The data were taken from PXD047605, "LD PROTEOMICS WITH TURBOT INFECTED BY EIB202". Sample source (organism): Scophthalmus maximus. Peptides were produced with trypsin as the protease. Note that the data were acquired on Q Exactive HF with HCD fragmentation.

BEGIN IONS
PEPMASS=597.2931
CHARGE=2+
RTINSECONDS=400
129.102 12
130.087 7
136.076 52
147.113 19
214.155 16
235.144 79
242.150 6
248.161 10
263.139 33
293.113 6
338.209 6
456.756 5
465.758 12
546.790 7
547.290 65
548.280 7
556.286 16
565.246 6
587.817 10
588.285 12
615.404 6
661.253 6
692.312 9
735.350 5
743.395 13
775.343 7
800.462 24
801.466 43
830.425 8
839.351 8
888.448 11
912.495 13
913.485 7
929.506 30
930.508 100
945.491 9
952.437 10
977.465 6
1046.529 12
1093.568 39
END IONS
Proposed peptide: QILM(ox)QNQM(ox)R
Probability: 0.90
Modified residues: oxidation on M4 and oxidation on M8
Precursor error: +2.0 ppm
Explained intensity: 9%
Bonds covered: 3 of 8
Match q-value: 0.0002
Neutral mass: 1192.572 Da
Order taken from the database: Q1-I2, Q5-R9
Identified fragments: 214.155 (a2), 242.150 (b2), 338.209 (b3-NH3), 588.285 (precursor-H2O^2), 692.312 (y5), 839.351 (y6), 952.437 (y7)